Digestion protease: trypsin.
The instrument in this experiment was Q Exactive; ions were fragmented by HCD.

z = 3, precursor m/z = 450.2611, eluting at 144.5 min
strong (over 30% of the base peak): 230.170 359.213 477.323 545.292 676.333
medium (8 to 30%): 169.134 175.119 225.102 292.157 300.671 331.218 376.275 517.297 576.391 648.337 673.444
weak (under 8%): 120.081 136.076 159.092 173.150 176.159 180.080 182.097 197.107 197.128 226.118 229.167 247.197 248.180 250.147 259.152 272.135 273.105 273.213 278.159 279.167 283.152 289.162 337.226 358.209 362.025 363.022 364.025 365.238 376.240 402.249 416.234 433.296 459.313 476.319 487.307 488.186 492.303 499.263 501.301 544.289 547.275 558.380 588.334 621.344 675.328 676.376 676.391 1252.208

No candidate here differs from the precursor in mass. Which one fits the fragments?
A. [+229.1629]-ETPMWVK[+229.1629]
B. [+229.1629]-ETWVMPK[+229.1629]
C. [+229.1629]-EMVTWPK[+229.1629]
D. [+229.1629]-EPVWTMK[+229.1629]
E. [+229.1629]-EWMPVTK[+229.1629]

Option E, [+229.1629]-EWMPVTK[+229.1629].

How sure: 99%
What each peak is:
W immonium 159.092
int(PV-CO) 169.134
int(PV) 197.128
cleaved tag 230.170
a1 331.218
y4²⁺ 337.226
b1 359.213
y1 376.275
y2-H2O 459.313
y2 477.323
a2 517.297
b2 545.292
y3-H2O 558.380
y3 576.391
a3 648.337
y4 673.444
b3 676.333